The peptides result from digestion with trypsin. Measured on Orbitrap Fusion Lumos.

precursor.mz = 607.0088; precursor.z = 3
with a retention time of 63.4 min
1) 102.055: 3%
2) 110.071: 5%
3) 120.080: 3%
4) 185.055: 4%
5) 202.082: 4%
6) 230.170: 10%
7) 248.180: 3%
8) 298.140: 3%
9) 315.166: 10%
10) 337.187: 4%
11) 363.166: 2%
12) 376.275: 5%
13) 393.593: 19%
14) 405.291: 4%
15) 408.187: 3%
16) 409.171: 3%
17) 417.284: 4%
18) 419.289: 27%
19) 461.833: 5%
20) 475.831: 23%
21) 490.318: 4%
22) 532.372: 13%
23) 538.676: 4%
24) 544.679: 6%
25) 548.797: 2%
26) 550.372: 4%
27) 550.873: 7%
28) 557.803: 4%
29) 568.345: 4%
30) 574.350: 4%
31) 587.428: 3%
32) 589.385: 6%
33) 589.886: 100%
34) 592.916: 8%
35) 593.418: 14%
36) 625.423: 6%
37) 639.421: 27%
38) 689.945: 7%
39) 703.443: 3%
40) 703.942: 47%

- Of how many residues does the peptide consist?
  11 residues long.

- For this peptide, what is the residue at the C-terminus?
  That is aspartate (D).

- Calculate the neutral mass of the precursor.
  The value is 1818.005 Da, the product of (m/z − 1.00728) and 3.

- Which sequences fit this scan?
  (tmt)-K(tmt)LHIIDVQLS(ph)D (0.99)

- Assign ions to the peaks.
  110.071 imm H, 230.170 cleaved tag, 419.289 b3^2, 475.831 b4^2, 532.372 b5^2, 574.350 precursor-98^3, 587.428 b1, 589.886 b6^2, 639.421 b7^2, 703.443 b8^2

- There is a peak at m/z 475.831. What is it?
  At m/z 475.831 the ion is b4^2, which denotes the first 4 residues (KLHI), charge 2+.

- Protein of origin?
  Titin (Ttn, A2ASS6), residues 12963 to 12973.